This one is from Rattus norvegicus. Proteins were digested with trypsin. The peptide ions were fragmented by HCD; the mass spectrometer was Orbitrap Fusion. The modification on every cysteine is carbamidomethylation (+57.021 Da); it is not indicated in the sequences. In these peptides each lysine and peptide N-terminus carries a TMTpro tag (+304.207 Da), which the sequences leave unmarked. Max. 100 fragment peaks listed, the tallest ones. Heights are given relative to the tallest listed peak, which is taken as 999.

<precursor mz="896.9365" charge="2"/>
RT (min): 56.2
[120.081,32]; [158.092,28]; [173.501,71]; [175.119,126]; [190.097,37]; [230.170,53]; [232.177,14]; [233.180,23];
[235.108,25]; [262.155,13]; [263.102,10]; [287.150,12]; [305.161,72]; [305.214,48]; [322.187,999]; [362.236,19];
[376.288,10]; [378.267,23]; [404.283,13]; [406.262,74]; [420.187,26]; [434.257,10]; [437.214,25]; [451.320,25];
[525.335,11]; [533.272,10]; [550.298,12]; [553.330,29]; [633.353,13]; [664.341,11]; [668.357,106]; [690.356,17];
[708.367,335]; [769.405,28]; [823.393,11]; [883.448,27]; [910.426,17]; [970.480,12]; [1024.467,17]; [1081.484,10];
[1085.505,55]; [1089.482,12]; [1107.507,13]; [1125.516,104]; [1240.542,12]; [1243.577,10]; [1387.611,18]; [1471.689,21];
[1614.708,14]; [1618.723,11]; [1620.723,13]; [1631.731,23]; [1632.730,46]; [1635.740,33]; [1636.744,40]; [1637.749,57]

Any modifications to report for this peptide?
None to report.

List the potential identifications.
TFDTNSDGTIDFR (99%)

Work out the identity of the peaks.
* 175.119 = y1
* 322.187 = y2
* 437.214 = y3
* 550.298 = y4
* 708.367 = y6
* 823.393 = y7
* 910.426 = y8
* 1024.467 = y9
* 1125.516 = y10
* 1240.542 = y11
* 1387.611 = y12
* 406.262 = b1
* 553.330 = b2
* 668.357 = b3
* 769.405 = b4
* 883.448 = b5
* 970.480 = b6
* 1085.505 = b7
* 1243.577 = b9
* 1471.689 = b11
* 158.092 = y1-NH3
* 305.161 = y2-NH3
* 420.187 = y3-NH3
* 533.272 = y4-NH3
* 690.356 = y6-H2O
* 1107.507 = y10-H2O
* 378.267 = a1
* 525.335 = a2
* 235.108 = int(FD-CO)
* 263.102 = int(FD)
* 120.081 = immonium F
* 305.214 = whole tag